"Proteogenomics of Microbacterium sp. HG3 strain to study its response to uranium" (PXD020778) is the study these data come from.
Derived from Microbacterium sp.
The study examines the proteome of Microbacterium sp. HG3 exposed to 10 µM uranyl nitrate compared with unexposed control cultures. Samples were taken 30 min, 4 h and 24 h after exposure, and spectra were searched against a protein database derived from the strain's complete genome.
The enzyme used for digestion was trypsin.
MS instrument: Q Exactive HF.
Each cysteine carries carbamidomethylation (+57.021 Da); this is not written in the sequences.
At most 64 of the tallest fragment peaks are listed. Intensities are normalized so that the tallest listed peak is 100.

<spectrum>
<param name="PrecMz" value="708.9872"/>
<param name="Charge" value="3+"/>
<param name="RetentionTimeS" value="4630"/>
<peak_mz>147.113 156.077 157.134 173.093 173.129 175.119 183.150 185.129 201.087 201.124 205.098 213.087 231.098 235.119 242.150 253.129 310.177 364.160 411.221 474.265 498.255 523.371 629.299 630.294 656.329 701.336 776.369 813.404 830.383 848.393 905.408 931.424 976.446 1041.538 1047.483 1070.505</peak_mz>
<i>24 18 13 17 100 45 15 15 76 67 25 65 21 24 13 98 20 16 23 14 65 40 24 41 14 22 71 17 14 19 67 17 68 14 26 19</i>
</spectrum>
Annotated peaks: 147.113 y1 +K | 310.177 y2 +Y | 411.221 y3 +T | 498.255 y4 +S | 629.299 y5 +M | 776.369 y6 +F | 905.408 y7 +E | 976.446 y8 +A | 1047.483 y9 +A | 185.129 b2 +LA | 242.150 b3 +G | 848.393 b9 | 630.294 b7-H2O | 701.336 b8-H2O | 830.383 b9-H2O | 931.424 b10-H2O | 157.134 a2 | 173.093 TA internal | 201.087 AE internal | 213.087 ET-H2O internal | 231.098 ET internal
Peptide: LAGM(+15.99)TGTAETEAAEFMSTYK
How sure: low, 55%
Other possibilities: LSGMTGTAETEAAEFMSTYK - low, 45%
Precursor neutral mass: 2123.940 Da